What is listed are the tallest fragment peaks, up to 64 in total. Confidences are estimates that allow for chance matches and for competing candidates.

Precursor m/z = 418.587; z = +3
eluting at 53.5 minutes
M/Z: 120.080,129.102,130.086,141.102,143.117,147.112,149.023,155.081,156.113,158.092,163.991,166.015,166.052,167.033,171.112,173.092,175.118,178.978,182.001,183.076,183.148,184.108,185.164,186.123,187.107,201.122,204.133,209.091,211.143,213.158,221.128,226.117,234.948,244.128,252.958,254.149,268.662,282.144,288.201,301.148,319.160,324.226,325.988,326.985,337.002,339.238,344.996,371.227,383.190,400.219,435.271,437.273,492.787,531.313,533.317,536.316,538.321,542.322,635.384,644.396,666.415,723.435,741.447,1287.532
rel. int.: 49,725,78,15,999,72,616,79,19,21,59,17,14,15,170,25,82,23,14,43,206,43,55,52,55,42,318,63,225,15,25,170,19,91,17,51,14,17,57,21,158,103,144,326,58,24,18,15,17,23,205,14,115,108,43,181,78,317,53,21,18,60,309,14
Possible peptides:
1) GLVDKPIIVDGK [99%]
Modified residues: none; Calculated monoisotopic mass: 1252.7391 Da; Matched intensity: 66%; Bonds covered: 9 of 11; Protein's organism: Brugia malayi; Precursor neutral mass: 1252.739 Da; Residues whose order the peaks leave open: G1-L2, I8-V9
Fragment assignments: a_2 (143.117) | y_1-H2O (129.102) | y_2 (204.133) | y_10++ (542.322) | y_7 (741.447) | int PI (211.143) | int PI-CO (183.148) | y_8++ (435.271) | b_2 (171.112) | y_3 (319.160) | y_9++ (492.787) | y_5 (531.313) | int PII (324.226) | int DK (244.128) | y_1-NH3 (130.086) | int PIIVD (538.321) | y_1 (147.112) | b_7 (723.435) | int LV-CO (185.164) | y_2-NH3 (187.107) | y_2-H2O (186.123) | y_10-H2O++ (533.317) | int KPI (339.238) | y_4-H2O (400.219) | y_3-H2O (301.148) | y_6 (644.396) | int LV (213.158) | y_7++ (371.227)

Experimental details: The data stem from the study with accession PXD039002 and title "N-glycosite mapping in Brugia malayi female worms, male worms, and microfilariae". The sample comes from Brugia malayi. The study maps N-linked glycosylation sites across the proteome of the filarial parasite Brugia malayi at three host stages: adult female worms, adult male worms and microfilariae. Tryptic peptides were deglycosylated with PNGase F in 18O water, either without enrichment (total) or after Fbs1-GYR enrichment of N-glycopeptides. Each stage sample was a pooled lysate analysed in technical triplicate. Proteins were subjected to digestion with trypsin. These are HCD spectra acquired on Q Exactive.